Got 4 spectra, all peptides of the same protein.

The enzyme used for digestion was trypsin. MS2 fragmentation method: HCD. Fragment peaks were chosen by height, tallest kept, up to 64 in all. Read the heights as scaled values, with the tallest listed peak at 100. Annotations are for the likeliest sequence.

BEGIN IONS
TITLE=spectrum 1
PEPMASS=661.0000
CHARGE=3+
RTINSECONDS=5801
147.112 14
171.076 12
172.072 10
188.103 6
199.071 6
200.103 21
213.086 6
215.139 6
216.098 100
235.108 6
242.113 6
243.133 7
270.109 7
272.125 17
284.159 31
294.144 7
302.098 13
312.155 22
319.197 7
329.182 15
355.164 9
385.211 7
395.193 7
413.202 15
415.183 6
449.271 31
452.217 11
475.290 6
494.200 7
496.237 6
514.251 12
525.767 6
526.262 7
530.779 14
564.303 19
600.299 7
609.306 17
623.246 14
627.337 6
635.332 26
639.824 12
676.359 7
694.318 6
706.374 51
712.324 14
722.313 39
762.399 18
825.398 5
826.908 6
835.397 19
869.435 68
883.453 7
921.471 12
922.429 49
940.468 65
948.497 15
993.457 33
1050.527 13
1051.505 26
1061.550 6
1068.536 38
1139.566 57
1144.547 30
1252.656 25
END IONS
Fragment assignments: y1 147.112; y4 449.271; y5 564.303; y6 635.332; y7 706.374; y8 869.435; y9 940.468; y10 1068.536; y11 1139.566; y12 1252.656; y13²⁺ 676.359; y15²⁺ 762.399; y16²⁺ 826.908; y17²⁺ 883.453; b2 216.098; b3 329.182; y10-H2O 1050.527; y10-NH3 1051.505; y10-H2O²⁺ 525.767; y10-NH3²⁺ 526.262; b2-NH3 199.071; b3-NH3 312.155; b7-NH3 712.324; b8-NH3 825.398; a2 188.103; internal AQ 200.103; internal LE-CO 215.139; internal AY 235.108; internal LE 243.133; internal GDV 272.125; internal EGD 302.098; internal GDVL 385.211; internal LEGD 415.183
Best candidate: TNLEGDVLAQAYAADSSKK, probability 0.99

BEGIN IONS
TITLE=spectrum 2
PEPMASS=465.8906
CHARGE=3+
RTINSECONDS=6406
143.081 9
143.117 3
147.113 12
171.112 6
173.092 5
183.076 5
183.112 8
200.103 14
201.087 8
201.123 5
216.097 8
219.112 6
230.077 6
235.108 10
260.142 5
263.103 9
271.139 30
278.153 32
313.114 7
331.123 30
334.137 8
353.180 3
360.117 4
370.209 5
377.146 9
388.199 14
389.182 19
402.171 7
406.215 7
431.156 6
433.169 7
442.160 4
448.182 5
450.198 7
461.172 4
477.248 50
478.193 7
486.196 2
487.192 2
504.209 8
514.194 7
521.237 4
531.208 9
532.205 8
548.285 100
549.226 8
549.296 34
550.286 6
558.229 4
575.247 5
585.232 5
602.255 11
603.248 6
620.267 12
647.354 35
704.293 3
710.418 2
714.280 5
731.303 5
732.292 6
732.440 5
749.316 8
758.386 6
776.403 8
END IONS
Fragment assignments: y1 147.113; y2 278.153; y3 406.215; y4 477.248; y5 548.285; y6 647.354; y7 776.403; b2 216.097; b3 331.123; b4 478.193; b5 549.226; b6 620.267; b7 749.316; y2-H2O 260.142; y3-H2O 388.199; y3-NH3 389.182; y7-H2O 758.386; b3-H2O 313.114; b5-NH3 532.205; b6-H2O 602.255; b7-H2O 731.303; a4 450.198; a5 521.237; internal AA 143.081; internal VA-CO 143.117; internal VA 171.112; internal AE-CO 173.092; internal AE-H2O 183.076; internal AQ 200.103; internal AE 201.087; internal FA 219.112; internal ND 230.077; internal DF-CO 235.108; internal DF 263.103; internal AAQ 271.139; internal DFA 334.137; internal VAAQ 370.209; internal NDF 377.146; internal NDFA 448.182
Best candidate: TNDFAAEVAAQMK, probability 0.99

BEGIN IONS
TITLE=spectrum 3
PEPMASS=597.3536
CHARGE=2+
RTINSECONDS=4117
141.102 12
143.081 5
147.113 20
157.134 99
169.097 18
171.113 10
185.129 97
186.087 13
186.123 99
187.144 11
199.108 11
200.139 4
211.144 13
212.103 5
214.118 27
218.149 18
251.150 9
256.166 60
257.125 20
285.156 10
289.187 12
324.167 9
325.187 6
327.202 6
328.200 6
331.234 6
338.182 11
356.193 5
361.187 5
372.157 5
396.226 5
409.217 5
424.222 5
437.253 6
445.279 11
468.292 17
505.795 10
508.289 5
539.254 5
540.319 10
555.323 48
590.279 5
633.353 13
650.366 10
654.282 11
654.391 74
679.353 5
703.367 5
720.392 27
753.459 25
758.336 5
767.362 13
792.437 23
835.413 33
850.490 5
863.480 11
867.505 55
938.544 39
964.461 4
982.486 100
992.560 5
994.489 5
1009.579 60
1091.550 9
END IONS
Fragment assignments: y1 147.113; y2 218.149; y3 331.234; y4 468.292; y5 555.323; y6 654.391; y7 753.459; y8 867.505; y9 938.544; y10 1009.579; b2 185.129; b3 256.166; b4 327.202; b6 540.319; b9 863.480; y2-H2O 200.139; y8-NH3 850.490; y10-NH3 992.560; b5-NH3 424.222; a2 157.134; internal AA 143.081; internal AN 186.087; internal NV-CO 186.123; internal NV 214.118; internal HL 251.150; internal AAN 257.125; internal ANV 285.156; internal VSH 324.167; internal SHL 338.182; internal AANV 356.193; internal SHLA 409.217; internal VSHL 437.253
Best candidate: ALAANVVSHLAK, probability 0.99

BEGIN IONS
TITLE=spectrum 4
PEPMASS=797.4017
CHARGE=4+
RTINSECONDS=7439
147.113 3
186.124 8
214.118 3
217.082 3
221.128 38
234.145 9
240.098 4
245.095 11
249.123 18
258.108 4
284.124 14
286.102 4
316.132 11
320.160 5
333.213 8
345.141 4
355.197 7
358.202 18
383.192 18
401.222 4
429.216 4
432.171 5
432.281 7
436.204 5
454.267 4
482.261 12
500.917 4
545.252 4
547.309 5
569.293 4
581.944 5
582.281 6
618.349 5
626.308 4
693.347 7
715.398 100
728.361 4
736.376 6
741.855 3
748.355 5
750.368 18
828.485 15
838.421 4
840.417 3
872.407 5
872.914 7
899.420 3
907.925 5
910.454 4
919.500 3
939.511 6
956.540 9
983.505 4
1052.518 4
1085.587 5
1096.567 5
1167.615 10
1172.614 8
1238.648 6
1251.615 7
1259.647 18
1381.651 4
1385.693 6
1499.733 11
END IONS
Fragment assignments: y1 147.113; y2 234.145; y3 333.213; y4 432.281; y5 547.309; y6 618.349; y7 715.398; y7²⁺ 358.202; y8 828.485; y9 956.540; y10 1085.587; y11 1172.614; y12 1259.647; b2 249.123; b3 320.160; b10 1096.567; b11 1167.615; b12 1238.648; b13 1385.693; b13²⁺ 693.347; b14 1499.733; b14²⁺ 750.368; b16²⁺ 872.407; b17²⁺ 907.925; y9-NH3 939.511; b14-NH3²⁺ 741.855; b17-NH3²⁺ 899.420; a2 221.128; internal SE 217.082; internal EQ-H2O 240.098; internal PM(+15.99) 245.095; internal EQ 258.108; internal PAD 284.124; internal PM(+15.99)A 316.132; internal SEQ 345.141; internal PADV 383.192; internal PM(+15.99)AI 429.216; internal SSEQ 432.171; internal PADVV 482.261; internal PADVVS 569.293; b16²⁺ M+1 872.914
Best candidate: TFAQDVALHIAAM(+15.99)NPM(+15.99)AISSEQIPADVVSK, probability 0.99

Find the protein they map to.
Elongation factor Ts (tsf, P61331, Bdellovibrio bacteriovorus).

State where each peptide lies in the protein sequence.
ALAANVVSHLAK (90-101), TNLEGDVLAQAYAADSSKK (102-120), TFAQDVALHIAAMNPMAISSEQIPADVVSK (183-212), TNDFAAEVAAQMK (294-306).

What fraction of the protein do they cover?
24% of the protein: 74 of 308 residues.